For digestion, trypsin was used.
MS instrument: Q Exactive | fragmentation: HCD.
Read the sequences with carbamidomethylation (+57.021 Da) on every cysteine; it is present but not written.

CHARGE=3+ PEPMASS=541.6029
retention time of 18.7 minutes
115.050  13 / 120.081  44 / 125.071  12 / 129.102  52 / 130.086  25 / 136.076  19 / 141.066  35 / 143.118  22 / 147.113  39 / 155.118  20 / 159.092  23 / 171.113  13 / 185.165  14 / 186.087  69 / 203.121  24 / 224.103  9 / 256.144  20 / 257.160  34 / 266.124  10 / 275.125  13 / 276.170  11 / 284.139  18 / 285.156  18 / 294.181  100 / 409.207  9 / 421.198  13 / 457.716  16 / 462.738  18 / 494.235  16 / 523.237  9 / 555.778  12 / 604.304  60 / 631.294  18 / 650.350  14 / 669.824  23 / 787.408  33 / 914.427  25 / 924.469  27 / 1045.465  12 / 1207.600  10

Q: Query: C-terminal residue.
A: Lysine (K)

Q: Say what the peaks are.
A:
  147.113 y1
  294.181 y2
  409.207 y3
  650.350 y5
  787.408 y6
  924.469 y7
  462.738 y7(2+)
  555.778 y8(2+)
  1207.600 y9
  604.304 y9(2+)
  669.824 y10(2+)
  115.050 b2
  186.087 b3
  285.156 b4
  129.102 y1-H2O
  130.086 y1-NH3
  276.170 y2-H2O
  257.160 a4
  143.118 internal AV-CO
  171.113 internal AV
  256.144 internal PW-CO
  266.124 internal HQ
  275.125 internal HH
  284.139 internal PW
  421.198 internal PWH
  494.235 internal HQLD
  120.081 immonium F
  159.092 immonium W

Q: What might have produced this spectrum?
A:
  GGAVMPWHHQLDFK (confidence 99%)

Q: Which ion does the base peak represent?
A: mz=294.181; ion=y2; description=the last 2 residues (FK), charge 1+

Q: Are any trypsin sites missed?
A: None present.